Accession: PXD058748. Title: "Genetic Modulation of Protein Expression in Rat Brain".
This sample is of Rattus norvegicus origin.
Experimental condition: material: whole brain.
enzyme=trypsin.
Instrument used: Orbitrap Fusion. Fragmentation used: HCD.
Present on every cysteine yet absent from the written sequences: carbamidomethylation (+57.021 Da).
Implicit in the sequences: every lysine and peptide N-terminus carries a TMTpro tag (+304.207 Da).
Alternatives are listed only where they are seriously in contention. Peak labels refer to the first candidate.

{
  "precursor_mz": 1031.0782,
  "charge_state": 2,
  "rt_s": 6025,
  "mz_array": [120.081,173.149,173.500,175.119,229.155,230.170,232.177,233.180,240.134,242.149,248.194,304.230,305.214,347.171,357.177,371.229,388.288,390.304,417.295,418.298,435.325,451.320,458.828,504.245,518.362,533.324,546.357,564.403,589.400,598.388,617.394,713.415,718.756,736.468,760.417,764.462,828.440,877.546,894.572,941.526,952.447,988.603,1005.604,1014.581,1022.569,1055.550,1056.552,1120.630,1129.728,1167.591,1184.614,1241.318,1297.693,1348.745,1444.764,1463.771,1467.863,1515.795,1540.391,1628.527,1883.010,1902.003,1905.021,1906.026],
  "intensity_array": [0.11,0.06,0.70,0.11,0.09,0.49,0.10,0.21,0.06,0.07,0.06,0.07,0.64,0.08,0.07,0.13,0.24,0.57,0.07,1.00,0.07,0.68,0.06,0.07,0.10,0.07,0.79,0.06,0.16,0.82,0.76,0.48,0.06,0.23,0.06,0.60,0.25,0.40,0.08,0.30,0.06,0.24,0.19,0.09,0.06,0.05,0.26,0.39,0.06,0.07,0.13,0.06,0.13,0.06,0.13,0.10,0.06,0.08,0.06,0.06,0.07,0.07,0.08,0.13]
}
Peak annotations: 418.298: b1+ | 598.388: y2+ | 546.357: b2+ | 617.394: b3+ | 451.320: y1+ | 305.214: tag ion | 764.462: b4+ | 390.304: a1+ | 713.415: y3+ | 877.546: b5+ | 1120.630: b7+ | 941.526: y5+ | 1056.552: y6+ | 828.440: y4+ | 736.468: a4+ | 1005.604: b6+ | 589.400: a3+ | 1184.614: y7+ | 1297.693: y8+ | 1444.764: y9+ | 120.081: Imm-F | 518.362: a2+ | 1463.771: b10+ | 347.171: internal-QAF | 1515.795: y10+ | 242.149: internal-LQ | 357.177: internal-LQD | 1167.591: y7-NH3+ | 504.245: internal-FLQD | 1022.569: precursor-NH3++ | 1348.745: b9+
Peptide: LQAFLQDLDDFK
Assignment confidence: 99%
Modified residues: only the fixed ones; Molecular formula: C83[13C]14H151N17[15N]4O27; Monoisotopic mass: 2060.1439 Da; Precursor mass error: -1.0 ppm; Bond coverage: 11 of 11; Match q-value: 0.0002